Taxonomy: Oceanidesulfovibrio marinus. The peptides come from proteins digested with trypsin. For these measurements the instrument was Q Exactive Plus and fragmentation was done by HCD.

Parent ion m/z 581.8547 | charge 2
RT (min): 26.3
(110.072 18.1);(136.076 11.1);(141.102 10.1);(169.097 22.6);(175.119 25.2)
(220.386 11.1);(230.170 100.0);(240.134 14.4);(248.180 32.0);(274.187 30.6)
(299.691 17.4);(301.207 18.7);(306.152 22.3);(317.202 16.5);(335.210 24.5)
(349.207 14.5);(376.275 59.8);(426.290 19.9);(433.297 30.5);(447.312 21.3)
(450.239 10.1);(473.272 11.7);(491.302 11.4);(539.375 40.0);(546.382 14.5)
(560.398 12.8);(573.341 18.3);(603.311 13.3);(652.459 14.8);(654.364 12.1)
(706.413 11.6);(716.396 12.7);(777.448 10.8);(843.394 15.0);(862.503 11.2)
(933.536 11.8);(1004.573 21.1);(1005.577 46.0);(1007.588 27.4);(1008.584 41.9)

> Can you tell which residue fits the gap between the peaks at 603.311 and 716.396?
For a gap of 113.085, the match is leucine or isoleucine (L/I), with residue mass 113.084.

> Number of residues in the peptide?
7 residues in total.

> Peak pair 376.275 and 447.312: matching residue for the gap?
The gap is 71.037, which matches alanine (A), residue mass 71.037.

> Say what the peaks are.
y1	376.275
y2	447.312
y3	560.398
y6	862.503
b1	301.207
b4	603.311
b5	716.396
p-17(2+)	573.341
cleaved tag	230.170

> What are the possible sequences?
[TMT6plex]-AGNMLAK[TMT6plex] [0.98]